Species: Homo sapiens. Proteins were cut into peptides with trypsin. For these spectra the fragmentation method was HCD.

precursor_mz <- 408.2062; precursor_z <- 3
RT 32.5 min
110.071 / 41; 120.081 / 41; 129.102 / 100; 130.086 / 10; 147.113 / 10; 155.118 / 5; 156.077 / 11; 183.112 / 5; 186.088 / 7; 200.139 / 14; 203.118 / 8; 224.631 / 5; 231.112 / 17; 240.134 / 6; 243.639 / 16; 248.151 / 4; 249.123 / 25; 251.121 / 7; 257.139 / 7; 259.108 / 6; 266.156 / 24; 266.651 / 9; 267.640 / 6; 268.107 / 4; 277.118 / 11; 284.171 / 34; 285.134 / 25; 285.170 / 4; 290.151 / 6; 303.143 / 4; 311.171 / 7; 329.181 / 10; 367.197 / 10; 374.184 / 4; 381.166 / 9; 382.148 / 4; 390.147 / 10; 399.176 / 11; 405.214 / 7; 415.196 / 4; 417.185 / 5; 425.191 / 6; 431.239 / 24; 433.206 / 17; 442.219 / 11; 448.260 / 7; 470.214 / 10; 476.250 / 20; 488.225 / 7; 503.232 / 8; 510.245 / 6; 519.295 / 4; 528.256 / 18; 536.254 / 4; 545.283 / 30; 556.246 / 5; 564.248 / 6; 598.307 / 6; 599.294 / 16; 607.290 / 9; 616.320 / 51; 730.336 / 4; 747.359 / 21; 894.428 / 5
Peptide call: AKEFMANFHK [0.99]
Modifications: none
Calculated mass: 1221.5965 Da
Precursor error: +0.3 ppm
Cleavages seen: 8 of 9
Species: Homo sapiens
Observed mass: 1221.597 Da
Residues the ladder does not order: A1-K2
Fragment matches:
147.113 → y1
284.171 → y2
431.239 → y3
545.283 → y4
616.320 → y5
747.359 → y6
374.184 → y6(2+)
894.428 → y7
200.139 → b2
329.181 → b3
476.250 → b4
607.290 → b5
129.102 → y1-18
130.086 → y1-17
528.256 → y4-17
599.294 → y5-17
730.336 → y6-17
503.232 → y8-18(2+)
183.112 → b2-17
311.171 → b3-18
186.088 → internal AN
249.123 → internal EF-28
257.139 → internal FH-28
259.108 → internal EF-18
277.118 → internal EF
285.134 → internal FH
399.176 → internal NFH
405.214 → internal KEF
470.214 → internal ANFH
536.254 → internal KEFM
110.071 → immonium H
120.081 → immonium F